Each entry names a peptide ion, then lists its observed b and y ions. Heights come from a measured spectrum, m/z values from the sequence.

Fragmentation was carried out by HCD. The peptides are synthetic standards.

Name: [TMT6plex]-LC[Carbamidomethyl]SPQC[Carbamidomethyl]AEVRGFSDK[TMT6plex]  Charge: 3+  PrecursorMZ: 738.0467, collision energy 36
343.2543:44% <b1>
376.2757:100% <y1>
503.2849:33% <b2>
519.3007:78% <y7(2+)>
578.3347:22% <y3>
590.3170:44% <b3>
715.8577:22% <b10(2+)>
725.4031:11% <y4>
782.4246:56% <y5>
811.9116:44% <y12(2+)>
815.4283:33% <b5>
855.4276:33% <y13(2+)>
918.9321:67% <b14(2+)>
935.4429:67% <y14(2+)>
975.4589:22% <b6>
1046.4961:11% <b7>
1175.5387:44% <b8>

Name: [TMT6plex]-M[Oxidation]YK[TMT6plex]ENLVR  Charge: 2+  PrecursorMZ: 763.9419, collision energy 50
175.1190:100% <y1>
274.1874:12% <y2>
377.2056:2% <b1>
387.2714:9% <y3>
494.3111:5% <y6(2+)>
501.3144:28% <y4>
627.3519:4% <b6(2+)>
630.3569:8% <y5>
1150.6782:5% <y7>

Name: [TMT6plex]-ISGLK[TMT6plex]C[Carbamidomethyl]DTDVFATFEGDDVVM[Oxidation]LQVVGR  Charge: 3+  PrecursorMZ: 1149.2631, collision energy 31
175.1190:9% <y1>
232.1404:15% <y2>
331.2088:8% <y3>
343.2543:15% <b1>
430.2863:17% <b2>
479.3285:4% <b5(2+)>
558.3358:11% <y5>
559.3438:6% <b6(2+)>
600.3918:4% <b4>
616.8573:61% <b7(2+)>
667.3812:5% <b8(2+)>
671.4199:9% <y6>
724.8946:100% <b9(2+)>
774.4288:54% <b10(2+)>
818.4553:11% <y7>
847.9630:56% <b11(2+)>
876.4352:4% <y16(2+)>
883.4816:58% <b12(2+)>
917.5237:10% <y8>
934.0054:39% <b13(2+)>
1007.5396:15% <b14(2+)>
1016.5921:11% <y9>
1072.0609:44% <b15(2+)>
1100.5717:8% <b16(2+)>
1131.6190:17% <y10>
1158.0851:16% <b17(2+)>
1215.5986:22% <b18(2+)>
1265.1328:8% <b19(2+)>
1303.6675:26% <y12>
1314.6670:12% <b20(2+)>
1432.7101:14% <y13>
1444.7267:5% <b22(2+)>
1448.7820:6% <b9>
1508.7560:4% <y25(2+)>
1579.7784:9% <y14>
1680.8262:6% <y15>

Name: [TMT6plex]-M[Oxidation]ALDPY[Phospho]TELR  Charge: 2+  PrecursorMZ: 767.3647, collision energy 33
175.1190:24% <y1>
288.2030:30% <y2>
377.2056:8% <b1>
417.2456:2% <y3>
448.2427:4% <b2>
518.2933:2% <y4>
561.3268:6% <b3>
676.3537:46% <b4>
858.3757:100% <y6>
973.4026:7% <y7>
1016.4362:1% <b6>
1086.4867:3% <y8>
1157.5238:5% <y9>
1246.5264:2% <b8>

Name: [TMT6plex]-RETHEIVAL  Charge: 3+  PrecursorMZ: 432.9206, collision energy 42
132.1019:24% <y1>
203.1390:9% <y2>
258.1606:2% <b2(2+)>
308.6844:5% <b3(2+)>
341.2001:11% <y6(2+)>
377.2139:47% <b4(2+)>
386.2713:2% <b1>
441.7352:100% <b5(2+)>
498.2772:15% <b6(2+)>
515.3139:1% <b2>
547.8114:2% <b7(2+)>
616.3616:3% <b3>
753.4205:3% <b4>
882.4631:5% <b5>

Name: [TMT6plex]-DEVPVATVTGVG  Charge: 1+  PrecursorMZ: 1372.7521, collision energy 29
345.1971:15% <b1>
474.2397:40% <b2>
573.3082:100% <b3>
670.3609:8% <b4>
769.4293:31% <b5>
800.4512:11% <y9>
840.4664:26% <b6>
941.5141:18% <b7>
1040.5825:13% <b8>
1141.6302:7% <b9>
1198.6517:5% <b10>

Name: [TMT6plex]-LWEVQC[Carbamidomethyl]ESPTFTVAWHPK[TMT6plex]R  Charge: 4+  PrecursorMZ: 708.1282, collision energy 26
175.1190:3% <y1>
343.2543:5% <b1>
476.7876:3% <y5(2+)>
512.3061:5% <y6(2+)>
523.6348:34% <y11(3+)>
529.3336:5% <b2>
552.6455:10% <y12(3+)>
612.3641:15% <y8(2+)>
649.0032:5% <y14(3+)>
658.3762:47% <b3>
685.8984:15% <y9(2+)>
691.6895:7% <y15(3+)>
736.4222:11% <y10(2+)>
757.4446:42% <b4>
784.9486:100% <y11(2+)>
828.4646:53% <y12(2+)>
885.5032:35% <b5>
892.9859:28% <y13(2+)>
973.0012:32% <y14(2+)>
1037.0305:5% <y15(2+)>
1045.5338:3% <b6>
1174.5764:5% <b7>
1261.6084:3% <b8>

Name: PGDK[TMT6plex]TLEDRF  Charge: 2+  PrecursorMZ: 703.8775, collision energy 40
155.0815:5% <b2>
166.0863:5% <y1>
270.1085:9% <b3>
322.1874:100% <y2>
364.7107:3% <b5(2+)>
421.2527:4% <b6(2+)>
437.2143:43% <y3>
485.7740:7% <b7(2+)>
543.2875:11% <b8(2+)>
566.2569:7% <y4>
569.3269:42% <y7(2+)>
621.3380:15% <b9(2+)>
626.8404:4% <y8(2+)>
627.3663:13% <b4>
655.3511:9% <y9(2+)>
679.3409:9% <y5>
728.4140:14% <b5>
780.3887:9% <y6>
841.4981:10% <b6>
970.5406:19% <b7>
1085.5676:27% <b8>

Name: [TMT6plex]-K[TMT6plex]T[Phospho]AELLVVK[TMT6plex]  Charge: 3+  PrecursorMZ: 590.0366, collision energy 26
294.2177:2% <b1(2+)>
376.2757:5% <y1>
384.7247:19% <b2(2+)>
420.2433:9% <b3(2+)>
475.3441:10% <y2>
484.7646:23% <b4(2+)>
541.3066:100% <b5(2+)>
574.4125:10% <y3>
597.8486:21% <b6(2+)>
647.3828:11% <b7(2+)>
687.4966:9% <y4>
696.9171:5% <b8(2+)>
800.5807:8% <y5>
929.6233:3% <y6>
1000.6604:6% <y7>

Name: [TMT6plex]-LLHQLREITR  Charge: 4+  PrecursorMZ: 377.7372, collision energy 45
175.1190:43% <y1>
276.1666:21% <y2>
297.2023:2% <b3(2+)>
343.2543:100% <b1>
389.2507:13% <y3>
394.2429:4% <y6(2+)>
456.3383:34% <b2>
458.2722:4% <y7(2+)>
518.2933:15% <y4>
593.3973:6% <b3>

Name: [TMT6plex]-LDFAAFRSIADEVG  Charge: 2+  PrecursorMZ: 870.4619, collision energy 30
343.2543:13% <b1>
458.2812:42% <b2>
525.8004:8% <b7(2+)>
569.3163:4% <b8(2+)>
605.3496:4% <b3>
625.8584:4% <b9(2+)>
661.3770:6% <b10(2+)>
676.3867:7% <b4>
718.8904:100% <b11(2+)>
747.4238:8% <b5>
783.4117:53% <b12(2+)>
832.9459:33% <b13(2+)>
846.4316:3% <y8>
993.5000:3% <y9>
1064.5371:6% <y10>
1135.5742:7% <y11>
1282.6426:22% <y12>
1397.6696:10% <y13>

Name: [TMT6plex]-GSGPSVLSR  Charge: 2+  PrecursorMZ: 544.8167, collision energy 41
175.1190:87% <y1>
262.1510:14% <y2>
287.1917:15% <b1>
329.6978:1% <y6(2+)>
358.2085:12% <y7(2+)>
374.2237:16% <b2>
375.2350:11% <y3>
431.2452:36% <b3>
474.3035:5% <y4>
528.2979:4% <b4>
561.3355:3% <y5>
615.3300:100% <b5>
658.3882:12% <y6>
714.3984:82% <b6>
715.4097:36% <y7>
802.4418:13% <y8>
827.4824:23% <b7>

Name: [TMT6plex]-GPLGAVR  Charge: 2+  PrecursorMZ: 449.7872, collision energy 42
175.1190:100% <y1>
274.1874:4% <y2>
287.1917:27% <b1>
306.6950:1% <y6(2+)>
345.2245:2% <y3>
384.2444:6% <b2>
402.2459:11% <y4>
497.3285:13% <b3>
515.3300:5% <y5>
554.3500:83% <b4>
612.3828:13% <y6>
625.3871:59% <b5>

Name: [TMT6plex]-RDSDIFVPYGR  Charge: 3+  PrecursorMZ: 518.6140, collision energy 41
175.1190:16% <y1>
193.6393:3% <b1(2+)>
232.1404:5% <y2>
246.6319:8% <y4(2+)>
251.1528:12% <b2(2+)>
294.6688:5% <b3(2+)>
352.1823:100% <b4(2+)>
386.2713:2% <b1>
395.2037:10% <y3>
408.7243:12% <b5(2+)>
482.2585:18% <b6(2+)>
492.2565:55% <y4>
501.2982:1% <b2>
531.7927:7% <b7(2+)>
588.3303:1% <b3>
591.3250:11% <y5>
703.3572:25% <b4>
738.3933:10% <y6>
816.4413:10% <b5>
851.4774:9% <y7>
963.5097:9% <b6>
966.5043:1% <y8>
1053.5364:1% <y9>
1062.5781:1% <b7>